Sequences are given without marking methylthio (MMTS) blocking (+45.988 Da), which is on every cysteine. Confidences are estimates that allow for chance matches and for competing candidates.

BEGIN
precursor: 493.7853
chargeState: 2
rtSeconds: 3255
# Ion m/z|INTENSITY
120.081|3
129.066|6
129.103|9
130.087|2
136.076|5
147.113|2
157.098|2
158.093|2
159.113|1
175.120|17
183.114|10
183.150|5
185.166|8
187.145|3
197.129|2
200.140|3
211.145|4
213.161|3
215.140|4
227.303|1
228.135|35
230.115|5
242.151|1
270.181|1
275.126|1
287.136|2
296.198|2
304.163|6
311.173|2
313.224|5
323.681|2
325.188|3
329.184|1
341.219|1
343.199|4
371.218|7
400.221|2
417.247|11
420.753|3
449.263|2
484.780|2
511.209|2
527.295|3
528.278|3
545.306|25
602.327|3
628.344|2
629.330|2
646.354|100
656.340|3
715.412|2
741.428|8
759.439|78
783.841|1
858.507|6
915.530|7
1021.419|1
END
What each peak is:
y5: 646.35
y6: 759.44
b3: 228.14
y4: 545.31
y1: 175.12
y3: 417.25
int. GV-CO: 129.10
y6-H2O: 741.43
int. VL-CO: 185.17
y8: 915.53
y6-H2O++: 371.22
y2: 304.16
y7: 858.51
b2: 129.07
a4: 313.22
int. TQ: 230.12
int. LT: 215.14
int. LTQ: 343.20
y4-NH3: 528.28
int. VL: 213.16
y7-H2O++: 420.75
y4-H2O: 527.30
a3: 200.14
int. LT-CO: 187.15
int. LTQ-H2O: 325.19
y5-H2O: 628.34
int. GV: 157.10
y5++: 323.68
y3-NH3: 400.22
int. LT-H2O: 197.13
y5-NH3: 629.33
precursor-H2O++: 484.78
y8-H2O++: 449.26
y2-NH3: 287.14
y1-NH3: 158.09
b4: 341.22
int. GVL: 270.18
int. QI: 242.15
Peptide candidates:
  AGVLTQIER (prob. 99%)
Chemical formula: C42H75N13O14 | Share of listed intensity explained: 88% | Measured neutral mass: 985.556 Da | Termini: one end was not made by the enzyme | Residues whose order the peaks leave open: none

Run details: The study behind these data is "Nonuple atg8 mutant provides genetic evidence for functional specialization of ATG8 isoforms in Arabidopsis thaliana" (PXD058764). The analysed material came from Arabidopsis thaliana. Conditions of this sample: strain: Col-0; material: seedlings, 7-day-old; extract: streptavidin pull-down of biotinylated proteins, on-bead trypsin digest. The protease used was trypsin. Mass spectrometer Orbitrap Exploris 480, fragmentation HCD.